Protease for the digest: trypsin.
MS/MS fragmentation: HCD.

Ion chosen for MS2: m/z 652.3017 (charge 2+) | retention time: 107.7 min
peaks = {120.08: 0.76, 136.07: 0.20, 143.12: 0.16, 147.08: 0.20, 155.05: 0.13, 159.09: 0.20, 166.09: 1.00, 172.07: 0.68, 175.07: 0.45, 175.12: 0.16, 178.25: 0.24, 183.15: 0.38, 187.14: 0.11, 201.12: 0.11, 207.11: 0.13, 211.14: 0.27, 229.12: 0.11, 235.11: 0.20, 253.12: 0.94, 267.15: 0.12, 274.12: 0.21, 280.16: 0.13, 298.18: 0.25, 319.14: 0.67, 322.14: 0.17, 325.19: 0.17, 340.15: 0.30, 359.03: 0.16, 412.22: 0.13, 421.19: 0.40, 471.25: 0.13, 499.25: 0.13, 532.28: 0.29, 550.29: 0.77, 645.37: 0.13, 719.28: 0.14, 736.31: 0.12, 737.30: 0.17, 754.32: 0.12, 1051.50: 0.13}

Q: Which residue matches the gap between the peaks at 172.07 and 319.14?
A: Observed 147.07, residue mass 147.07, matched to phenylalanine (F).

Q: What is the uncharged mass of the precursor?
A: First m/z − 1.00728, then × 2: 1302.589 Da.

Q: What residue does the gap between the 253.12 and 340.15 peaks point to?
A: The separation is 87.03, consistent with serine (S) at residue mass 87.03.

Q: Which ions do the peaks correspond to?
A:
166.09 y1 +F
253.12 y2 +S
340.15 y3 +S
550.29 y5 +PI
172.07 b2 +GN
319.14 b3 +F
754.32 b7
235.11 y2-H2O
322.14 y3-H2O
532.28 y5-H2O
155.05 b2-NH3
736.31 b7-H2O
737.30 b7-NH3
147.08 internal-SS-CO
175.07 internal-SS
183.15 internal-PI-CO
201.12 internal-IS
211.14 internal-PI
280.16 internal-PIS-H2O
298.18 internal-PIS
325.19 internal-NPI
412.22 internal-SNPI
120.08 immonium F

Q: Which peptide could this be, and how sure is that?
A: GNFFSSNPISSF
Estimated confidence: 0.99
Competing matches: none found